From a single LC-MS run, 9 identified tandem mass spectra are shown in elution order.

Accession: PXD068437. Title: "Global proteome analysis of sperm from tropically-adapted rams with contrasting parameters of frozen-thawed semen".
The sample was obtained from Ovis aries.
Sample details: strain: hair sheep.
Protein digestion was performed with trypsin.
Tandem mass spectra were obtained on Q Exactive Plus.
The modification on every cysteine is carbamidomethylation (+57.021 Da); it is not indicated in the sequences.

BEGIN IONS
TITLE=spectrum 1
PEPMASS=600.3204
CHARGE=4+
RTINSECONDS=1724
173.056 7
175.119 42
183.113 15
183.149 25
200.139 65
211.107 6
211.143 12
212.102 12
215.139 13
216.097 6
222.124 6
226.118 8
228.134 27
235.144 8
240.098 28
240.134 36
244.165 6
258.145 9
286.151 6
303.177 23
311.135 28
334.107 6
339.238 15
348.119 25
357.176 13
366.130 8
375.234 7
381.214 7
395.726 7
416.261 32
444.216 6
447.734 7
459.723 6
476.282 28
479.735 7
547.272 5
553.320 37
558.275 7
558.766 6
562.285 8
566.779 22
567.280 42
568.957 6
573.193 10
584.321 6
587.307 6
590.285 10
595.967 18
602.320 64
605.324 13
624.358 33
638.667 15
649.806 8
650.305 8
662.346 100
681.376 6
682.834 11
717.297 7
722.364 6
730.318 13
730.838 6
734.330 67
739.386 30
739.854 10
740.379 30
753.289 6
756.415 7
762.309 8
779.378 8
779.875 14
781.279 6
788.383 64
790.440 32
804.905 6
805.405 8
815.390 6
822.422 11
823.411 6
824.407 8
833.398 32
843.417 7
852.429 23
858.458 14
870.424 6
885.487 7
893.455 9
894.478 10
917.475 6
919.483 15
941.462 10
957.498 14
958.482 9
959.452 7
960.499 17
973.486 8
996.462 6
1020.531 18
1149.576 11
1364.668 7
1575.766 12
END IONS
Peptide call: NLEKPIKPNSQETEKGETSIR, probability 99%
Formula: C101H172N30O37
Calculated monoisotopic mass: 2397.2500 Da
Precursor mass error: +1.1 ppm
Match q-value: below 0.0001
Order taken from the database: N1-L2, P5-I6, S10-Q11, S19-I20
Peak labels: 662.346 [y6], 200.139 [a2], 788.383 [y14++], 175.119 [y1], 240.134 [internal EK-H2O], 790.440 [y7], 476.282 [y4], 228.134 [b2], 183.149 [internal PI-CO], 852.429 [y15++], 566.779 [y10-NH3++], 1020.531 [y9], 919.483 [y8], 638.667 [y17+++], 339.238 [internal KPI], 779.875 [y14-NH3++], 957.498 [y17++], 357.176 [b3], 605.324 [y5], 212.102 [internal PN], 211.143 [internal PI], 1575.766 [y14], 1149.576 [y10], 682.834 [y12++], 739.854 [y13++], 258.145 [internal EK], 779.378 [y14-H2O++], 375.234 [y3], 1364.668 [y12], 395.726 [y7++], 843.417 [y15-H2O++], 211.107 [b2-NH3], 216.097 [internal SQ]

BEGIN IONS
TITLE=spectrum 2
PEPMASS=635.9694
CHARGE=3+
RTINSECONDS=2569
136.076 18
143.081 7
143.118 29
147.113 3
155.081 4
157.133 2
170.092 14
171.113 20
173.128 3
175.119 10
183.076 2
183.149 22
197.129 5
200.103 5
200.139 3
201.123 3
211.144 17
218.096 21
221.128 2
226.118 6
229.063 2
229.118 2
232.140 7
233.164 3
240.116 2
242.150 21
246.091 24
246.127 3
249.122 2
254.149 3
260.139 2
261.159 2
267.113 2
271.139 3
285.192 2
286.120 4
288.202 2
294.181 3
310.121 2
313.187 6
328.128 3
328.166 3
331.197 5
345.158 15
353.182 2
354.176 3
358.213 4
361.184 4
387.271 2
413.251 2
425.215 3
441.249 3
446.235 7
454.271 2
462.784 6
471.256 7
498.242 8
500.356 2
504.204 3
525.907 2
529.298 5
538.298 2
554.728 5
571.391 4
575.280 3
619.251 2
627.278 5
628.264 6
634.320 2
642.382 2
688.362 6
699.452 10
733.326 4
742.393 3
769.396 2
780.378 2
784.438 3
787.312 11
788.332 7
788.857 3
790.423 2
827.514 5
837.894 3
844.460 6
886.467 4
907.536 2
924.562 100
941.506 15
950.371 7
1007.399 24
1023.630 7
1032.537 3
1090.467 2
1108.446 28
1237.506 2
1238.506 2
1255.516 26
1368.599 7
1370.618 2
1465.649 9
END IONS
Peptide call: GIAAQPLFTGYCEHEGR, probability 99%
Formula: C83H124N24O26S
Calculated monoisotopic mass: 1904.8839 Da
Precursor mass error: +1.3 ppm
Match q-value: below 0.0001
Order taken from the database: G1-I2, C12-E13
Peak labels: 143.118 [a2], 1108.446 [y9], 1255.516 [y10], 1007.399 [y8], 242.150 [b3], 171.113 [b2], 136.076 [immonium Y], 787.312 [y6], 175.119 [y1], 1465.649 [y12], 498.242 [y4], 232.140 [y2], 1368.599 [y11], 950.371 [y7], 313.187 [b4], 628.264 [y10++], 554.728 [y9++], 733.326 [y12++], 358.213 [internal PLF], 361.184 [y3], 504.204 [y8++], 271.139 [internal AAQ], 441.249 [b5], 1238.506 [y10-H2O 13C], 285.192 [a4], 413.251 [a5], 538.298 [b6], 1237.506 [y10-H2O], 619.251 [y10-H2O++]
Probably mixed in: NMVPQQALVIR [z=2] - 246.091 [b2], 288.202 [y2], 345.158 [b3], 387.271 [y3], 500.356 [y4], 571.391 [y5], 699.452 [y6], 827.514 [y7], 924.562 [y8], 1023.630 [y9]

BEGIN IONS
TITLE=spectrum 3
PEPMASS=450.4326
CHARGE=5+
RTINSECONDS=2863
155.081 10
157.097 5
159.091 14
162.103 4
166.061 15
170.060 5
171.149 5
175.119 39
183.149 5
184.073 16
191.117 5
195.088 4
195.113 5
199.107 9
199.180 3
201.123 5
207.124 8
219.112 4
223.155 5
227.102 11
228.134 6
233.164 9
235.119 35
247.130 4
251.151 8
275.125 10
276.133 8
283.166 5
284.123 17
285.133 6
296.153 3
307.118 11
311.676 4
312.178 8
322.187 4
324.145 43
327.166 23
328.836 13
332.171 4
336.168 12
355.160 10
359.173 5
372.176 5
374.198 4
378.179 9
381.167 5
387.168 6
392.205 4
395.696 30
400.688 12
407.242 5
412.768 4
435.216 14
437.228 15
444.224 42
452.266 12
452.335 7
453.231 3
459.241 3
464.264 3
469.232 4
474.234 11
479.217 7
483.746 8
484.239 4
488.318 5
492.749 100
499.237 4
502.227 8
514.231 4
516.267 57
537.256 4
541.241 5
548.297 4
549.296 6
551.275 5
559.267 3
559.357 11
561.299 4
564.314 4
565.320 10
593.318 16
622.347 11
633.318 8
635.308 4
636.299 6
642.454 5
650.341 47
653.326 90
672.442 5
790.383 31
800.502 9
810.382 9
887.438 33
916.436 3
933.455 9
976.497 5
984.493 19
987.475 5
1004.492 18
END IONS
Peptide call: WHLGVGPEGAFLPPHHGFHR, probability 99%
Formula: C107H146N32O23
Calculated monoisotopic mass: 2247.1239 Da
Precursor mass error: +1.2 ppm
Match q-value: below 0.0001
Order taken from the database: W1-H2, G4-V5, E8-G9
Peak labels: 492.749 [y8++], 653.326 [y5], 516.267 [y4], 650.341 [b6], 324.145 [b2], 444.224 [y7++], 175.119 [y1], 235.119 [internal PH], 887.438 [y7], 790.383 [y6], 395.696 [y6++], 327.166 [y5++], 984.493 [y8], 1004.492 [b10], 284.123 [internal GPE], 593.318 [b5], 437.228 [b3], 159.091 [immonium W], 328.836 [y8+++], 622.347 [a6], 227.102 [internal PE], 565.320 [a5], 355.160 [internal PEGA], 155.081 [internal GP], 275.125 [internal HH], 933.455 [b9], 199.107 [internal PE-CO], 312.178 [y2], 502.227 [internal PEGAF], 251.151 [internal HL], 276.133 [internal GAF], 207.124 [internal PH-CO], 479.217 [internal HHGF], 636.299 [y5-NH3], 549.296 [y9++], 285.133 [internal FH], 223.155 [internal HL-CO], 372.176 [internal PHH], 191.117 [internal AF-CO], 157.097 [internal GV], 407.242 [internal HLGV], 195.113 [internal PP], 976.497 [a10], 374.198 [b7++], 219.112 [internal AF], 247.130 [internal HH-CO], 469.232 [internal PPHH], 484.239 [y8-NH3++], 195.088 [internal HG], 332.171 [internal PPH], 499.237 [y4-NH3], 296.153 [a2], 459.241 [y3]

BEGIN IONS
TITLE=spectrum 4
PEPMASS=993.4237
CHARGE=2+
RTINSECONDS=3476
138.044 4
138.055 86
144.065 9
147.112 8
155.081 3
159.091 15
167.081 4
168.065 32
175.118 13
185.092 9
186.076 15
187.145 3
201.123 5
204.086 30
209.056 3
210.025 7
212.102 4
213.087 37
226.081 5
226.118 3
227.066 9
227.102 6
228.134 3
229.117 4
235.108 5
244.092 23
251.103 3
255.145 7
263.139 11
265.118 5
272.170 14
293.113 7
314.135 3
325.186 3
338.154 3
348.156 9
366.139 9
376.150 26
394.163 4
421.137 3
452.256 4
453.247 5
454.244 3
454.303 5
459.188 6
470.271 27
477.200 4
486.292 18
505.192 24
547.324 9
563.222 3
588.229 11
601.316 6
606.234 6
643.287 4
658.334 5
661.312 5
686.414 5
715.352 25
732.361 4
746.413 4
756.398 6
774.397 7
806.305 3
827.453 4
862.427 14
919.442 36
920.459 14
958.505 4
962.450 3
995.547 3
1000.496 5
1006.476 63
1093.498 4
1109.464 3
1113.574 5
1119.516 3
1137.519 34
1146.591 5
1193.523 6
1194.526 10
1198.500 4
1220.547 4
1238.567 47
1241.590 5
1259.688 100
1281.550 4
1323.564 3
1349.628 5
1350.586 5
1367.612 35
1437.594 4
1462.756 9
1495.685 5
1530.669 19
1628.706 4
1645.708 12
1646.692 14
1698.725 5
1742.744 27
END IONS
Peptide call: DQPDYETMSGFGGMPTPR, probability 99%
Formula: C84H124N22O30S2
Calculated monoisotopic mass: 1984.8295 Da
Precursor mass error: +1.7 ppm
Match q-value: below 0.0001
Order taken from the database: D1-Q2, P15-T16
Peak labels: 1006.476 [y10], 1238.567 [y12], 919.442 [y9], 1367.612 [y13], 1137.519 [y11], 1742.744 [y16], 470.271 [y4], 376.150 [internal PDY], 715.352 [y7], 505.192 [internal PDYE], 244.092 [b2], 1530.669 [y14], 862.427 [y8], 272.170 [y2], 175.118 [y1], 1645.708 [y15], 227.066 [b2-NH3], 255.145 [y2-NH3], 601.316 [y5], 658.334 [y6], 1350.586 [y13-NH3], 226.081 [b2-H2O], 453.247 [y4-NH3], 452.256 [y4-H2O], 394.163 [internal YET], 1220.547 [y12-H2O], 1119.516 [y11-H2O]

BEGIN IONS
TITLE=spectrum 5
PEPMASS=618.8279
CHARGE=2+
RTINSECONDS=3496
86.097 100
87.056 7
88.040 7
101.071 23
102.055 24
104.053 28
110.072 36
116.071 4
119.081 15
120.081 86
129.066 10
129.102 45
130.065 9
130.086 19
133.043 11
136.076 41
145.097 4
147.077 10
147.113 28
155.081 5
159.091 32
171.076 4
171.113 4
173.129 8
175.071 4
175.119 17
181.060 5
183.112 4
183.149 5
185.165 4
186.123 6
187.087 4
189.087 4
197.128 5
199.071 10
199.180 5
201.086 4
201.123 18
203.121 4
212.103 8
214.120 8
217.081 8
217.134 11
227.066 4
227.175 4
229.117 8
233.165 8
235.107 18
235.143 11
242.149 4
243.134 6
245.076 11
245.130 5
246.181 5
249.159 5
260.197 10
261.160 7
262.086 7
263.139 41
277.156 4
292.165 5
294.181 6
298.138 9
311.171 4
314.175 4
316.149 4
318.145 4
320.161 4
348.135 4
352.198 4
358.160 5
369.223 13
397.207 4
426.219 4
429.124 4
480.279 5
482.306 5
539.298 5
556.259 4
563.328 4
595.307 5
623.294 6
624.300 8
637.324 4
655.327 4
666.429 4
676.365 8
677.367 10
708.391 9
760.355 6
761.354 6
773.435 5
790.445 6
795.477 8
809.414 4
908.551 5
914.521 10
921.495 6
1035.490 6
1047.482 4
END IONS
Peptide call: ESVNVLDSFVK, probability 98%
Formula: C55H89N13O19
Calculated monoisotopic mass: 1235.6398 Da
Precursor mass error: +1.2 ppm
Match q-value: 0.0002
Order taken from the database: E1-S2, N4-V5, S8-F9
Peak labels: 86.097 [immonium L/I], 120.081 [immonium F], 129.102 [y1-H2O], 147.113 [y1], 102.055 [a1], 130.086 [y1-NH3], 199.071 [b2-H2O], 708.391 [y6], 298.138 [b3-H2O], 217.081 [b2], 87.056 [immonium N], 88.040 [immonium D], 921.495 [y8], 480.279 [y4], 246.181 [y2], 595.307 [y5], 189.087 [a2], 316.149 [b3]

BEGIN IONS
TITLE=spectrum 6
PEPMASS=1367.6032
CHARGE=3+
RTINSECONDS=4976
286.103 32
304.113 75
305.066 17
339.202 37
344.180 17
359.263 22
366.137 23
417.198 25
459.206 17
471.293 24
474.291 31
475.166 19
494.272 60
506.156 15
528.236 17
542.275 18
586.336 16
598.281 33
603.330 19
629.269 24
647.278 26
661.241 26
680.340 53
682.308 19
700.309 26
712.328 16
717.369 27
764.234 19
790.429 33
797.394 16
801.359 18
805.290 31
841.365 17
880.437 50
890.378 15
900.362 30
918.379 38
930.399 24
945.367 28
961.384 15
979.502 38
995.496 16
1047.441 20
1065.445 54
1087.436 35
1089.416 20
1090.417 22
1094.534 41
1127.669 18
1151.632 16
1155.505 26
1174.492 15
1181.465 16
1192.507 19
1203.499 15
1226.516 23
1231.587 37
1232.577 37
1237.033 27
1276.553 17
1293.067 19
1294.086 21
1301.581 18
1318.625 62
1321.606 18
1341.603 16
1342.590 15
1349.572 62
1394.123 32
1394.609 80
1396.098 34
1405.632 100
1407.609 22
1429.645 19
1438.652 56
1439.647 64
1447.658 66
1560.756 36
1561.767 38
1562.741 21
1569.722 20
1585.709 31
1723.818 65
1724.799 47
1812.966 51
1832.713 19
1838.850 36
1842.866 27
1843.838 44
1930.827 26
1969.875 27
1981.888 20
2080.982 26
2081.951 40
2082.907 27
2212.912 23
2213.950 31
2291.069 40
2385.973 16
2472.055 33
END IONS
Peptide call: STDLETATEEDVPQLSGDNEMDYLESHDVYNEDVLK, probability 99%
Formula: C172H262N42O72S
Calculated monoisotopic mass: 4099.7852 Da
Precursor mass error: +0.6 ppm
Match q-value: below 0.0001
Order taken from the database: S1-D3, E5-T6, A7-D11, P13-Q14, S16-E20, V34-K36
Peak labels: 1405.632 [y24++], 304.113 [b3], 1447.658 [y12], 1723.818 [y14], 1318.625 [y11], 880.437 [y7], 1094.534 [y9], 1561.767 [y13 13C], 979.502 [y8], 1231.587 [y10], 339.202 [internal PQL], 1560.756 [y13], 1838.850 [y15], 598.281 [internal PQLSGD], 2472.055 [y21], 286.103 [b3-H2O], 474.291 [y4], 717.369 [y6], 1969.875 [y16], 647.278 [b6], 700.309 [b7-H2O], 1155.505 [y19-H2O++], 417.198 [b4], 930.399 [b9-H2O], 629.269 [b6-H2O], 359.263 [y3], 603.330 [y5], 1192.507 [b11], 475.166 [internal TEED], 1429.645 [y12-H2O], 1293.067 [y22++], 801.359 [b8-H2O], 1301.581 [y11-NH3], 528.236 [b5-H2O], 459.206 [internal TDLE], 344.180 [internal LET], 1174.492 [b11-H2O]

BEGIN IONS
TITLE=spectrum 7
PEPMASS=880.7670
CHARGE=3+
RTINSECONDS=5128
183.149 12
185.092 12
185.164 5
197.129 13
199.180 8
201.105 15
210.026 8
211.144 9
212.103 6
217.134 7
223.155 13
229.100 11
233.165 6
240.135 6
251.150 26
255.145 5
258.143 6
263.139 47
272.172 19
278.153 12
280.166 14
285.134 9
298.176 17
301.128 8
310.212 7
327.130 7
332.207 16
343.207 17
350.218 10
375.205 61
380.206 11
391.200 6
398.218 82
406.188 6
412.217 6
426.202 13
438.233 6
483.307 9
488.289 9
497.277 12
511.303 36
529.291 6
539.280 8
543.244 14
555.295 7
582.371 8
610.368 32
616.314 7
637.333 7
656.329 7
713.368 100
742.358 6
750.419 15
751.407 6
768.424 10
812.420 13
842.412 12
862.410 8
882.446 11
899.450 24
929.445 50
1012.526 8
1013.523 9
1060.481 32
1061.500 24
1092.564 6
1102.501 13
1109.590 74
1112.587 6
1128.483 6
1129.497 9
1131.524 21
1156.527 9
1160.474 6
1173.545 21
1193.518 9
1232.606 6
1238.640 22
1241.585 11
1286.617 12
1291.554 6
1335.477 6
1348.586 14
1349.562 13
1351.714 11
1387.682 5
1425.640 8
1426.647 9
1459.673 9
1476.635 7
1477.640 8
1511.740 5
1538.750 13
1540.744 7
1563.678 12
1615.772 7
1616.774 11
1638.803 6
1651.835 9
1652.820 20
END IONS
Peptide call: GTPSLAQLPVISGAGCAMSEPSWAPR, probability 99%
Formula: C114H182N32O36S2
Calculated monoisotopic mass: 2639.2836 Da
Precursor mass error: -1.7 ppm
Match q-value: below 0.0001
Order taken from the database: G1-L8, P9-I11, G13-A14, P25-R26
Peak labels: 713.368 [y6], 929.445 [y8], 1060.481 [y9], 1131.524 [y10], 272.172 [y2], 298.176 [internal PSL], 343.207 [y3], 750.419 [b8-H2O], 280.166 [internal PSL-H2O], 1348.586 [y12], 842.412 [y7], 1563.678 [y15], 768.424 [b8], 1477.640 [y14 13C], 616.314 [y5], 637.333 [b7-H2O], 1476.635 [y14], 310.212 [internal LPV], 1291.554 [y11], 438.233 [b5-H2O], 258.143 [internal ISG], 240.135 [internal ISG-H2O], 529.291 [y4], 751.407 [b8-NH3], 1232.606 [y24-H2O++], 255.145 [y2-NH3]
Probably mixed in: LPDNVTFEEGALIEPLSVGIHACR [z=3] - 211.144 [b2], 406.188 [y3], 539.280 [b5], 543.244 [y4], 656.329 [y5], 812.420 [y7], 899.450 [y8], 1102.501 [b10], 1109.590 [y10], 1173.545 [b11], 1286.617 [b12], 1351.714 [y12]

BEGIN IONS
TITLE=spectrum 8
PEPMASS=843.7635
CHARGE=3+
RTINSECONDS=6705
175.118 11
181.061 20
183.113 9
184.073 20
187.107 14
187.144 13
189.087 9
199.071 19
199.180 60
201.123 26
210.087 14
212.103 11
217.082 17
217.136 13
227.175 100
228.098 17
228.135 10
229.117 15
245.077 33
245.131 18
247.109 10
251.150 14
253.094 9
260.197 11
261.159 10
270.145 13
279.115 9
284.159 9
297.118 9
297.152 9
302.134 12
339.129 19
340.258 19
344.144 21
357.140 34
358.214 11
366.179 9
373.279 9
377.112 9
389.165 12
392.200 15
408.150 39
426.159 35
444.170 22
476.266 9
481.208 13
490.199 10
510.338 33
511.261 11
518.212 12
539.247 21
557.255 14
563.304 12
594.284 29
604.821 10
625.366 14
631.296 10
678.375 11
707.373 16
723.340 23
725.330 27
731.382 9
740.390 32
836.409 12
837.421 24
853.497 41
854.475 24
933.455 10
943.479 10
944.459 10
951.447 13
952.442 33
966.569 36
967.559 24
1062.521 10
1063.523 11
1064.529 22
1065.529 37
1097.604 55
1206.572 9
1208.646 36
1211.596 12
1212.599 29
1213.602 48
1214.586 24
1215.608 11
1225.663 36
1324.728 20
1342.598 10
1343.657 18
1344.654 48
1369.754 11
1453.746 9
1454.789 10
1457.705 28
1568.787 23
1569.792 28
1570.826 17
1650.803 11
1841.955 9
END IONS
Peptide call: ESGTSILSSVDEVQMLLDDHIIK, probability 99%
Formula: C108H181N27O40S
Calculated monoisotopic mass: 2528.2680 Da
Precursor mass error: +0.3 ppm
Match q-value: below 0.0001
Order taken from the database: E1-S2, G3-L7, S8-V10, I22-K23
Peak labels: 1097.604 [y9], 966.569 [y8], 1208.646 [y10-NH3], 1225.663 [y10], 357.140 [b4-H2O], 510.338 [y4], 740.390 [y6], 1569.792 [y13 13C], 1568.787 [y13], 444.170 [b5-H2O], 344.144 [internal VDE], 1324.728 [y11], 199.071 [b2-H2O], 217.082 [b2], 625.366 [y5], 557.255 [b6-H2O], 187.144 [y3++], 389.165 [internal SSVD], 302.134 [internal SVD], 358.214 [internal MLL], 260.197 [y2], 943.479 [b10-H2O], 604.821 [y10-NH3++], 366.179 [internal DHI], 373.279 [y3], 1453.746 [y12], 1841.955 [y16], 189.087 [a2]

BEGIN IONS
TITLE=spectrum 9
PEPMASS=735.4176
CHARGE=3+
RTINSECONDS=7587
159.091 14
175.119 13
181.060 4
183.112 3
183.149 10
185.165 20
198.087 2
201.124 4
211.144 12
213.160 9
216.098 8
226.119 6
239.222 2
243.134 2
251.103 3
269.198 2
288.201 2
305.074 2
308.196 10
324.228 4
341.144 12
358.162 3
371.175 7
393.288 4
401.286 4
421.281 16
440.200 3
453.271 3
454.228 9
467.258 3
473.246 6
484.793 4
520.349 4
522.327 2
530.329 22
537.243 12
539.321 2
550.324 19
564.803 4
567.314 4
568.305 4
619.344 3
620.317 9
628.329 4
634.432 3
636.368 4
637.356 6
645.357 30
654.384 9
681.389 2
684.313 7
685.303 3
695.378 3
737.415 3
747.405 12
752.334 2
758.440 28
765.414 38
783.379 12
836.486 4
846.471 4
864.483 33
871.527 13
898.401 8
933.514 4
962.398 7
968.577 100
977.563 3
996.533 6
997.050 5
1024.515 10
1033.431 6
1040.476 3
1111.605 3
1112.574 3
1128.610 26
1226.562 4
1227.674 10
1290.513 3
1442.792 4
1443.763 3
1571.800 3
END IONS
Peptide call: VIPPLIESQVCPLIDEILR, probability 99%
Formula: C100H170N24O29S
Calculated monoisotopic mass: 2203.2286 Da
Precursor mass error: +1.1 ppm
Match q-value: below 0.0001
Order taken from the database: V1-I2, P3-L5, E7-Q9
Peak labels: 968.577 [y8], 645.357 [y5], 758.440 [y6], 1128.610 [y9], 530.329 [y4], 185.165 [a2], 550.324 [internal PPLIE], 421.281 [internal IPPL], 871.527 [y7], 175.119 [y1], 211.144 [internal IP], 308.196 [internal IPP], 183.149 [internal IP-CO], 1227.674 [y10], 213.160 [b2], 216.098 [internal SQ], 371.175 [internal CPL], 996.533 [y17++], 637.356 [internal PPLIES], 484.793 [y8++], 401.286 [y3], 520.349 [b5], 324.228 [internal PLI], 564.803 [y9++], 628.329 [y5-NH3], 453.271 [internal PLIE], 358.162 [internal IDE], 1571.800 [y13], 977.563 [b9], 243.134 [internal IE], 288.201 [y2], 198.087 [internal SQ-H2O]